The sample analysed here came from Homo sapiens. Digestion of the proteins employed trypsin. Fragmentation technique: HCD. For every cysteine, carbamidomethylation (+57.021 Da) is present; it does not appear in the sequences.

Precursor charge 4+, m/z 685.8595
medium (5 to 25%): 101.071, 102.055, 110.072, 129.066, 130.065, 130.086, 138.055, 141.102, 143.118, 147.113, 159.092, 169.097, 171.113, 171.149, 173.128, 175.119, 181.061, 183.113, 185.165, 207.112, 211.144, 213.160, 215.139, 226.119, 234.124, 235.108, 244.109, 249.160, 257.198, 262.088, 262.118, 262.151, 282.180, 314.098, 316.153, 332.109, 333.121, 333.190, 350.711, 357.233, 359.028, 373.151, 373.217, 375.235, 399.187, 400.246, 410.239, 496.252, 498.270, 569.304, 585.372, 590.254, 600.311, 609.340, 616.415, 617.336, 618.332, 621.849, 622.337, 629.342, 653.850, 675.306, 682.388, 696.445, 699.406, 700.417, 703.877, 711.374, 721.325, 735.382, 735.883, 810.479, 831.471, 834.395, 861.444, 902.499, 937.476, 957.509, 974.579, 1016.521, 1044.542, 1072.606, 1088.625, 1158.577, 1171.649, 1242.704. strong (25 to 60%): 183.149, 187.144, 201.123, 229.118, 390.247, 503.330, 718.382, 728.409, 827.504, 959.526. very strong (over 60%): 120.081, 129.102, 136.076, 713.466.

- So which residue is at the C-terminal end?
  Lysine, i.e. K.

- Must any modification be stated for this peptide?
  Yes. Reportable: oxidation on M14.

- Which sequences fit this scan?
  1. KKGWEVVESDLYAM(+15.99)NFNPIISRK, probability 0.99

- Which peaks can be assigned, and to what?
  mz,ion
147.113,y1 +K
390.247,y3 +SR
503.330,y4 +I
616.415,y5 +I
713.466,y6 +P
357.233,y6 2+
827.504,y7 +N
974.579,y8 +F
1088.625,y9 +N
618.332,y10 2+ +M(+15.99)
653.850,y11 2+ +A
735.382,y12 2+ +Y
257.198,b2 +KK
129.102,b2 2+
629.342,b5 +GWE
728.409,b6 +V
1158.577,b10
130.086,y1-NH3
373.217,y3-NH3
696.445,y6-NH3
810.479,y7-NH3
621.849,y11-CH4SO 2+
700.417,a6
173.128,int. IS-CO
183.113,int. IS-H2O
183.149,int. PI-CO
201.123,int. IS
207.112,int. YA-CO
211.144,int. PI
229.118,int. EV
234.124,int. NF-CO
235.108,int. YA
244.109,int. GW
262.088,int. M(+15.99)N
262.118,int. NF
314.098,int. ESD-H2O
316.153,int. VES
332.109,int. ESD
333.121,int. AM(+15.99)N
373.151,int. GWE
102.055,immonium E
120.081,immonium F
136.076,immonium Y
159.092,immonium W
735.883,y12 2+ iso1